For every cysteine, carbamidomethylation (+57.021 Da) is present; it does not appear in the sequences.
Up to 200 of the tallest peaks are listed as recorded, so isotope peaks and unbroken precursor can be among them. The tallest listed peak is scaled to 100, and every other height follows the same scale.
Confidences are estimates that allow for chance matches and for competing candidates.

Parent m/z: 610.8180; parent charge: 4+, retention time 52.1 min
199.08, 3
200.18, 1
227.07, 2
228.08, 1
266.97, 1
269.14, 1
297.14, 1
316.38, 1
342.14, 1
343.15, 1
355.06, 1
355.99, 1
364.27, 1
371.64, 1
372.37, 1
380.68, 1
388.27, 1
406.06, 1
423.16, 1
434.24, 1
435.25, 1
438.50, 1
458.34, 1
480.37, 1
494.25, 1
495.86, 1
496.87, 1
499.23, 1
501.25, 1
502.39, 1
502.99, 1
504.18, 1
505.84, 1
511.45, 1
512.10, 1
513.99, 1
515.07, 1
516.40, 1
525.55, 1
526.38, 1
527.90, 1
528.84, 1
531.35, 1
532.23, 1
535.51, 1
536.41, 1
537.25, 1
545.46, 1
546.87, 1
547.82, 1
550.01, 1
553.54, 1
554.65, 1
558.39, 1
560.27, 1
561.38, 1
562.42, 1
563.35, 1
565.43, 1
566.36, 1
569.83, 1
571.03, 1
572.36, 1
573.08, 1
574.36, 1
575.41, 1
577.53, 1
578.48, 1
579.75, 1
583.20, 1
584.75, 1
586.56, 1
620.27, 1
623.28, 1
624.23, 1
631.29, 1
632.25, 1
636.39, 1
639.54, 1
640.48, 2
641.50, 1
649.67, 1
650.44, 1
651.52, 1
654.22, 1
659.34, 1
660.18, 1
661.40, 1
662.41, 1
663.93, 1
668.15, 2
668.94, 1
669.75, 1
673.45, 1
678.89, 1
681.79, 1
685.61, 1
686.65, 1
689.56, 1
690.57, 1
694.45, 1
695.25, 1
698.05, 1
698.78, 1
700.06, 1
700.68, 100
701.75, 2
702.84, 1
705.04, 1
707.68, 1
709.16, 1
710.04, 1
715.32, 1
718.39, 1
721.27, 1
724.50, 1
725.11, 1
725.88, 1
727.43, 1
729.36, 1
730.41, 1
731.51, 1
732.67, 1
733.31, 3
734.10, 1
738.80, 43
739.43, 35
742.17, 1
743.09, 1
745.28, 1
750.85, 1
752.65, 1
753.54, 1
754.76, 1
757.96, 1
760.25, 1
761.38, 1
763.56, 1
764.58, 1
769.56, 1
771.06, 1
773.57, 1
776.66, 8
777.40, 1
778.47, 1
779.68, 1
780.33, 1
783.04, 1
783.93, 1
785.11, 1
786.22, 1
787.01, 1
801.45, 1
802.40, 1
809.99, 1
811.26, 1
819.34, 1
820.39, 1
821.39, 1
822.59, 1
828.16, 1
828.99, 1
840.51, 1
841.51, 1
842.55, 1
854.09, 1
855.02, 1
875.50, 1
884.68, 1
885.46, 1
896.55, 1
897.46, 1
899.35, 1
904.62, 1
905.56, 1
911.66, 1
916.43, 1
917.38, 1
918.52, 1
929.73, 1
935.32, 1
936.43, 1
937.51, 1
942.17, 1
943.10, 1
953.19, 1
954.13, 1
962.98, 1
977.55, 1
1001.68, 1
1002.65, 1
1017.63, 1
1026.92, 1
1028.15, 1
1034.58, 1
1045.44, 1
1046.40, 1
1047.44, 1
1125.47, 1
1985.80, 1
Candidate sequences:
#1 LLDPPLHEFVPHEDAAQAELAK	60%
#2 other	40%
Measured neutral mass: 2439.243 Da
Matched peaks:
a(2): 199.08
b(2): 227.07
y(19)+++: 700.68
y(20)-NH3+++: 733.31
y(20)+++: 738.80
y(21)+++: 776.66

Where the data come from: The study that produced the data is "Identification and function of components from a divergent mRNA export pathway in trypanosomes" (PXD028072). Source organism: Trypanosoma cruzi Dm28c. Experimental condition: strain: Dm28c; treatment: pull-down bait TcSub2. The protease here was trypsin. The mass spectrometer was LTQ Orbitrap XL ETD. Fragment tolerance: 0.5 m/z.